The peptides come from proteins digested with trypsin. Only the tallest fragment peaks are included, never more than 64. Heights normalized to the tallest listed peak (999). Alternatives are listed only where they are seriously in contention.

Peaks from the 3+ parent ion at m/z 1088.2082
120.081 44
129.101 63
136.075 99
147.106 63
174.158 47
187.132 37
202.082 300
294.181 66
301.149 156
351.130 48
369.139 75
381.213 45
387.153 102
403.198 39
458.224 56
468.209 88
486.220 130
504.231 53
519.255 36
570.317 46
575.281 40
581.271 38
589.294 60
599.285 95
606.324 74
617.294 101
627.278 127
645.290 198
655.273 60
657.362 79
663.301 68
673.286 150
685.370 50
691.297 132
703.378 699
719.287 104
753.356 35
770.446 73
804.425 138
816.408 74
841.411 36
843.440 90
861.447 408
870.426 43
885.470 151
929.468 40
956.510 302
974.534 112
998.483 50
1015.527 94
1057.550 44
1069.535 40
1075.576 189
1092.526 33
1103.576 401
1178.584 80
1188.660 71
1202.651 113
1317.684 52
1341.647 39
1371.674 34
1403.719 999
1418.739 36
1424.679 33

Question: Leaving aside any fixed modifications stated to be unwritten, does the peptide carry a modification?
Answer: No modification to report.

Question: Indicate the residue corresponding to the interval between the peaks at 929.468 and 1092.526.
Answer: Subtraction gives 163.058, which matches the residue mass of tyrosine (Y) (163.063).

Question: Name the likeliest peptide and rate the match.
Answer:
- ESTSVPLTNYLNAQYYTEITLGTPPQSFK (0.99)

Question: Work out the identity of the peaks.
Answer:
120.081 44 F immonium
129.101 63 y1-H2O
136.075 99 Y immonium
147.106 63 ?
174.158 47 ?
187.132 37 ?
202.082 300 ?
294.181 66 y2
301.149 156 ?
351.130 48 ?
369.139 75 ?
381.213 45 y3
387.153 102 b4-H2O
403.198 39 ?
458.224 56 ?
468.209 88 ?
486.220 130 b5-H2O
504.231 53 b5
519.255 36 ?
570.317 46 ?
575.281 40 ?
581.271 38 ?
589.294 60 y5-NH3
599.285 95 ?
606.324 74 y5
617.294 101 ?
627.278 127 ?
645.290 198 ?
655.273 60 ?
657.362 79 ?
663.301 68 ?
673.286 150 ?
685.370 50 y6-H2O
691.297 132 ?
703.378 699 y6
719.287 104 ?
753.356 35 ?
770.446 73 ?
804.425 138 y7
816.408 74 ?
841.411 36 ?
843.440 90 y8-H2O
861.447 408 y8
870.426 43 ?
885.470 151 ?
929.468 40 b9
956.510 302 y9-H2O
974.534 112 y9
998.483 50 ?
1015.527 94 ?
1057.550 44 ?
1069.535 40 ?
1075.576 189 y10
1092.526 33 b10
1103.576 401 ?
1178.584 80 ?
1188.660 71 y11
1202.651 113 ?
1317.684 52 ?
1341.647 39 ?
1371.674 34 y24-NH3++
1403.719 999 ?
1418.739 36 y13
1424.679 33 ?

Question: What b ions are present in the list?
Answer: b5, b9 and b10.

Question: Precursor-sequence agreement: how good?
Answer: The error is -1.6 ppm relative to the theoretical m/z of 1088.2100.

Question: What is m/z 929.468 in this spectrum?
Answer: The signal at m/z 929.468 corresponds to b9, namely the first 9 residues (ESTSVPLTN), charge 1+.

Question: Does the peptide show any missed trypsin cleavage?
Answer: The peptide contains none.